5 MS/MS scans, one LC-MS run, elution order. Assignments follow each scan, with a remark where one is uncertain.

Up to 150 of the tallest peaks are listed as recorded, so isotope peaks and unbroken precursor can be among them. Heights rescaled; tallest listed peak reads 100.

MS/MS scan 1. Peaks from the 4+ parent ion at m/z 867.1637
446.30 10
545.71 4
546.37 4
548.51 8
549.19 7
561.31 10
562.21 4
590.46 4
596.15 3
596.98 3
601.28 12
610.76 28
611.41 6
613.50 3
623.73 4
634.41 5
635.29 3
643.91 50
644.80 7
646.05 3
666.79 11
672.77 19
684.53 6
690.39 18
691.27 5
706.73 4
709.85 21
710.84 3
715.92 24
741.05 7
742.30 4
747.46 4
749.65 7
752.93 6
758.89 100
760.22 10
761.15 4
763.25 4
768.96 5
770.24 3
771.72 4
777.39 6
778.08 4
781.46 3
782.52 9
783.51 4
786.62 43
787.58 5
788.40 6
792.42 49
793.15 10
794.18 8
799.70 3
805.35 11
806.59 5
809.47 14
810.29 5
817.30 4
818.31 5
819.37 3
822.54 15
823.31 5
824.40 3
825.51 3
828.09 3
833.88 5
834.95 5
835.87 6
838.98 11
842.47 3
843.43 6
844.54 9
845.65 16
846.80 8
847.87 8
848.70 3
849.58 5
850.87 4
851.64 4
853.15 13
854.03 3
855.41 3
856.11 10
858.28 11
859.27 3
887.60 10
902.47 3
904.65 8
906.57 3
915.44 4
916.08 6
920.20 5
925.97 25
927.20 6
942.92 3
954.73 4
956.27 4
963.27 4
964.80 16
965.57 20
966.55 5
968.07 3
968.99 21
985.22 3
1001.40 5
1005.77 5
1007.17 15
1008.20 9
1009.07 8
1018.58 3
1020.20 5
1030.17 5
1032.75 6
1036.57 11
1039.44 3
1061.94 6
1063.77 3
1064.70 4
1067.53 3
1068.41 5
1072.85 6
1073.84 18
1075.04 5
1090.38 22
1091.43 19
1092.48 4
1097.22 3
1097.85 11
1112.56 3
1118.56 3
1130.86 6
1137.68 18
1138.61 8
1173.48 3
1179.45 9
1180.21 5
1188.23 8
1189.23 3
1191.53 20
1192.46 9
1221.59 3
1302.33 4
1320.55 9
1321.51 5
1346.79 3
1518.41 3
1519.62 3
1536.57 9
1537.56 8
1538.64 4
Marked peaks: y4 = 446.30, y5 +D = 561.31, y6 +E = 690.39, y7 +D = 805.35, y9 +C[Nethylmaleimide]G = 1090.38, y10 +T = 1191.53, y11 +E = 1320.55, y13 +SE = 1536.57, b9²⁺ = 822.54, b11³⁺ +WV = 643.91, b13³⁺ +SE = 715.92, b14²⁺ +E = 1137.68, b15²⁺ +T = 1188.23, b15³⁺ = 792.42, b17³⁺ +C[Nethylmaleimide]G = 887.60, b18³⁺ +D = 925.97, b19³⁺ +E = 968.99, b23³⁺ = 1097.85, y14-H2O²⁺ = 809.47, b15-H2O³⁺ = 786.62, b14³⁺ or b8²⁺ = 758.89, y5 isotope = 562.21, y6 isotope = 691.27, y9 isotope = 1091.43, y10 isotope = 1192.46, y11 isotope = 1321.51, y13 isotope = 1537.56
Candidates, best first:
1. [TMT6plex]-C[Nethylmaleimide]K[TMT6plex]ELFSSHQWVSEETC[Nethylmaleimide]GDEDSLAR as its M+1 isotope (99%)
Monoisotopic mass: 3463.6066 Da | Intensity explained: 42% | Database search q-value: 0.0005

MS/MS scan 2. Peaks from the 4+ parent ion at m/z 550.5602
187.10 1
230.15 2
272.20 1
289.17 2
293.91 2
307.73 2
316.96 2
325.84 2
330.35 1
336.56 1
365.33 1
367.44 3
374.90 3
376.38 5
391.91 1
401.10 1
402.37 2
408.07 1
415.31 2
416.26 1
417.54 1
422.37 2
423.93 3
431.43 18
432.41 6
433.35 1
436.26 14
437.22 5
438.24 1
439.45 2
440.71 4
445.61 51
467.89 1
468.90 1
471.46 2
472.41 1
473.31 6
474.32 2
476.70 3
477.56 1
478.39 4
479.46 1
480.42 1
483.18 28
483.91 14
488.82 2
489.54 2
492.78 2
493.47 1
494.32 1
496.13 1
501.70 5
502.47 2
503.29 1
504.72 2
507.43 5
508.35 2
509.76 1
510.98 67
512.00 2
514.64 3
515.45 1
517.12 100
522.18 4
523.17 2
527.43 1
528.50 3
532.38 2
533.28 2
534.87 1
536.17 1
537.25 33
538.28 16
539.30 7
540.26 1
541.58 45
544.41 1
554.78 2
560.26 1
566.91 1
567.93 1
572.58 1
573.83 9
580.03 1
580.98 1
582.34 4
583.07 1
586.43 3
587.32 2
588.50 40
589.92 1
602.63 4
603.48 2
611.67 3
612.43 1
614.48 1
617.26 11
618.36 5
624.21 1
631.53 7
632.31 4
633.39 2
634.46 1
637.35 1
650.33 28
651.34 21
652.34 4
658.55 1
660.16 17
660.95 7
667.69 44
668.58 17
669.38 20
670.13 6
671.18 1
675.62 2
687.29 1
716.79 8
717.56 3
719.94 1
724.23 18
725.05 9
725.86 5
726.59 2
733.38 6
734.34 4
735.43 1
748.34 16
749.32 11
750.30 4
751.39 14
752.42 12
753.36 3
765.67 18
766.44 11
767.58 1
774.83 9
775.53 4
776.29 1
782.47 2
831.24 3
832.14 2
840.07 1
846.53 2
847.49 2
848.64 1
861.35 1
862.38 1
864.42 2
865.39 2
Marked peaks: y2 +NR = 289.17, y3 +F = 436.26, y4 +T = 537.25, y5 +L = 650.33, y6 +T = 751.39, y7 +L = 864.42, y9²⁺ +DK[TMT6plex] = 669.38, y10³⁺ +I = 483.91, b4 = 617.26, b5 +M = 748.34, b6²⁺ +I = 431.43, b8²⁺ +DK[TMT6plex] = 667.69, b9²⁺ +L = 724.23, b10²⁺ +T = 774.83, y6-H2O = 733.38, y3 isotope = 437.22, y4 isotope = 538.28, b4 isotope = 618.36
Candidates, best first:
1. [TMT6plex]-NASDMIDK[TMT6plex]LTLTFNR as its M+2 isotope (99%)
Monoisotopic mass: 2196.1978 Da | Intensity explained: 28% | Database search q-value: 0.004

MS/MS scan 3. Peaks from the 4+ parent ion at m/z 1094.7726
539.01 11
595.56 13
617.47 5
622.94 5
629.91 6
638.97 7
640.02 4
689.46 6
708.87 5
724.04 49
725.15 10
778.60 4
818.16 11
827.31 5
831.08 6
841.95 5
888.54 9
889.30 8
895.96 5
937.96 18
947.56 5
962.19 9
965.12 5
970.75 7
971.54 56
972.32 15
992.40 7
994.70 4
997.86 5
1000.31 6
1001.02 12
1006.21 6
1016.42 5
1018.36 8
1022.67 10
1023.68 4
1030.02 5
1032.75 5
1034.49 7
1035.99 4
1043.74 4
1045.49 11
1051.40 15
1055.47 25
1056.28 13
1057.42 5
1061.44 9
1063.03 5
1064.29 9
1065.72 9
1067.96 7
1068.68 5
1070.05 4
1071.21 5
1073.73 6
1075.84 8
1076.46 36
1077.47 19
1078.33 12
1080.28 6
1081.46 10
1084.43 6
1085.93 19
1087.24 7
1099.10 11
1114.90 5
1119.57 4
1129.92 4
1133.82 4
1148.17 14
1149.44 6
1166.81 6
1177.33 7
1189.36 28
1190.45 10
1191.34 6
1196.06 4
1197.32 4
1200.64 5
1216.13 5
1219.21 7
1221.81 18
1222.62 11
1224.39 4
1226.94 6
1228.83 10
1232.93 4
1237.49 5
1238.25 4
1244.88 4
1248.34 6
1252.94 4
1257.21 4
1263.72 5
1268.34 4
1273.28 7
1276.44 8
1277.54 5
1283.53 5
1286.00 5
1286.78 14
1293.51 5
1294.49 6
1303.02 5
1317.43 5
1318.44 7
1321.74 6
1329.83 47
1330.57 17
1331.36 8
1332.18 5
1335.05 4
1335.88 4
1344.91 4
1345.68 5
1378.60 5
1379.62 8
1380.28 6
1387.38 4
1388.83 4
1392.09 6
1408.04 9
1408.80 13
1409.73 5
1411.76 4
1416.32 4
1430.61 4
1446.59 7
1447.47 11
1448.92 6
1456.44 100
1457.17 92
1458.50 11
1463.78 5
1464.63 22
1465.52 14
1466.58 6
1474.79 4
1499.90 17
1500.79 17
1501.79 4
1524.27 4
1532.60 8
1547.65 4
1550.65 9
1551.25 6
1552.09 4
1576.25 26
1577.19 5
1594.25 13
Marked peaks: y12²⁺ = 888.54, y13²⁺ +F = 962.19, y17²⁺ = 1148.17, y18²⁺ +F = 1221.81, y20²⁺ +SE = 1329.83, y21²⁺ +V = 1379.62, y22²⁺ +G = 1408.04, y23²⁺ +P = 1456.44, y23³⁺ = 971.54, y24²⁺ +S = 1499.90, y25²⁺ +T = 1550.65, y26²⁺ +S = 1594.25, b5 = 818.16, b7 +EE = 1076.46, b8 +I = 1189.36, b11 +STS = 1464.63, b24²⁺ = 1408.80, b18-H2O²⁺ = 1081.46, b7 isotope = 1077.47, b8 isotope = 1190.45, b11 isotope = 1465.52
Candidates, best first:
1. [TMT6plex]-SQEDEEEISTSPGVSEFVSDAFDTC[Nethylmaleimide]SLNQEDLRK[TMT6plex] as its M+1 isotope (95%)
Monoisotopic mass: 4374.0375 Da | Intensity explained: 32% | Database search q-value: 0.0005

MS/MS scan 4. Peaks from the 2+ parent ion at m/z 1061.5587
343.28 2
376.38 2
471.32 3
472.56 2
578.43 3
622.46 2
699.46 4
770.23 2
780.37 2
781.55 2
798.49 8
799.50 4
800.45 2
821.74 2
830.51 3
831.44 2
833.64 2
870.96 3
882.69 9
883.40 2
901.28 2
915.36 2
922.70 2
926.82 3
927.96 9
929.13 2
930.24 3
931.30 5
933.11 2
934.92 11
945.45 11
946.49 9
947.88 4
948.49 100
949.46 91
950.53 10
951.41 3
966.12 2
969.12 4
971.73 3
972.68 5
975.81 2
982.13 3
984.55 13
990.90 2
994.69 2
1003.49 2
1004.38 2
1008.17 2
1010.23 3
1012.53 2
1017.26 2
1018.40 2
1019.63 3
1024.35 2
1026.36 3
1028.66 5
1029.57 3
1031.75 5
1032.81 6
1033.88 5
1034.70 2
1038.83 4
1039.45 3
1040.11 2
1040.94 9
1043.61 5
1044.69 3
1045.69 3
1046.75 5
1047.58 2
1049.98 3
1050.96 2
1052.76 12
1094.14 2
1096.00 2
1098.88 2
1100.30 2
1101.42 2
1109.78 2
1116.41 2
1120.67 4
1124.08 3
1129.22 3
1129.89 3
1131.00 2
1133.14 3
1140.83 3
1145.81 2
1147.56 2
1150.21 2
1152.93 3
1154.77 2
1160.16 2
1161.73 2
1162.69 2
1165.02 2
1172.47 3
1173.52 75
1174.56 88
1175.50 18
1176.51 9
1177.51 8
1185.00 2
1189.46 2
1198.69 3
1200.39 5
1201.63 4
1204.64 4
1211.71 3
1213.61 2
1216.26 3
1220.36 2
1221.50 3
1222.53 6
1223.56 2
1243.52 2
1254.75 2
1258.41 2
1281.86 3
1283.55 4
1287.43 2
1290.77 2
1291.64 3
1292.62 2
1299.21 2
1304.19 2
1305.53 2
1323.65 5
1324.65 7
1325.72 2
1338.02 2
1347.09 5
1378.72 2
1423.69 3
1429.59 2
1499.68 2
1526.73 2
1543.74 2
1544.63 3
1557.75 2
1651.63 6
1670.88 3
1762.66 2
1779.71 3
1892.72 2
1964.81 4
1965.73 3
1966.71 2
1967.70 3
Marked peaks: y10 = 948.49, b2 +[TMT6plex]-LQ = 471.32, b3 +C[Nethylmaleimide] = 699.46, b4 +V = 798.49, b5 +F = 945.45, b7 +LD = 1173.52, y13-H2O = 1305.53, b9-NH3 = 1324.65, b4 isotope = 799.50, b9-NH3 isotope = 1325.72
Candidates, best first:
1. [TMT6plex]-LQC[Nethylmaleimide]VFLDPASAGIGYGR as its M+1 isotope (50%)

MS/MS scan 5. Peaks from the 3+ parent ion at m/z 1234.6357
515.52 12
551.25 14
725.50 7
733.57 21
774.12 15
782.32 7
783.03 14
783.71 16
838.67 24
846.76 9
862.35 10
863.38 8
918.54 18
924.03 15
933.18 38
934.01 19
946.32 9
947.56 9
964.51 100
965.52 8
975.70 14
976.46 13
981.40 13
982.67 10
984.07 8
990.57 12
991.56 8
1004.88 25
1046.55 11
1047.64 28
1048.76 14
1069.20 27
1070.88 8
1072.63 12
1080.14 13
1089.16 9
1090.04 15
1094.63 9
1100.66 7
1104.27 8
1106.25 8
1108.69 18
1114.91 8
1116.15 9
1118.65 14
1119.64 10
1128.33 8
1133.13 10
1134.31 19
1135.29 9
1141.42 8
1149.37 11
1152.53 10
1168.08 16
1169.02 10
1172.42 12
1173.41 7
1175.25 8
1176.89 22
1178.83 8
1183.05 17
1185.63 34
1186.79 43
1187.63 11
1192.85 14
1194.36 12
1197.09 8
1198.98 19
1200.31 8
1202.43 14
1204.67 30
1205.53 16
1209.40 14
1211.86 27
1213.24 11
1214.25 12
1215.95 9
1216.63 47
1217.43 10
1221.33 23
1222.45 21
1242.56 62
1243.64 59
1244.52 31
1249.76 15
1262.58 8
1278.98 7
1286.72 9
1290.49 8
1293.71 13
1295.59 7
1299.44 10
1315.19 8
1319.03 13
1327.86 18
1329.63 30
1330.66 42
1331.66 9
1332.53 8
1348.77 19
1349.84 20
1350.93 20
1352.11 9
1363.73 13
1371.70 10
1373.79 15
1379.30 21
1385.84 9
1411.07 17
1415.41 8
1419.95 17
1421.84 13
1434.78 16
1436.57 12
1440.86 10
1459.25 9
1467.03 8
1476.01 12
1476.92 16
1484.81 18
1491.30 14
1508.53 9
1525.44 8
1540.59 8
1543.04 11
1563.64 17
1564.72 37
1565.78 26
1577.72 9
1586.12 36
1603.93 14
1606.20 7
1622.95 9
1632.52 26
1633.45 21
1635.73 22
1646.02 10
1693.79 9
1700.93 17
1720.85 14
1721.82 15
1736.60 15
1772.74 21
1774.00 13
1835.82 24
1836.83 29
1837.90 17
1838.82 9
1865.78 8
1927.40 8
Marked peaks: y8 = 862.35, y10 +AL = 1046.55, y12 +PV = 1242.56, y13 +S = 1329.63, y15 +PH = 1563.64, y15²⁺ = 782.32, y18²⁺ +GDE = 933.18, y19²⁺ +D = 990.57, y21²⁺ +LD = 1104.27, y22²⁺ +G = 1133.13, b8 = 1047.64, b9 +A = 1118.65, b11 +MV = 1348.77, b15 = 1720.85, b16 +D = 1835.82, b24²⁺ = 1327.86, b26²⁺ +AL = 1419.95, b9-H2O = 1100.66, b11-H2O = 1330.66, b19²⁺ or y31³⁺ = 1069.20, b8 isotope = 1048.76, b9 isotope = 1119.64, y12 isotope = 1243.64, b11-H2O isotope = 1331.66, b11 isotope = 1349.84, b15 isotope = 1721.82, b16 isotope = 1836.83
Candidates, best first:
1. [TMT6plex]-AHGPQLLTAMVSGLDDGDEPHSPVALEAMVGLSR as its M+2 isotope (85%)
Monoisotopic mass: 3698.8599 Da | Intensity explained: 24% | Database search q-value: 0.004

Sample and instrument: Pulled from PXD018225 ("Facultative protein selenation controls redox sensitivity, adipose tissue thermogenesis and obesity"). Sample origin: Mus musculus. The digesting enzyme was trypsin. Run on LTQ Orbitrap Velos, fragmented with CID. MS2 resolution: low (0.5 m/z tolerance).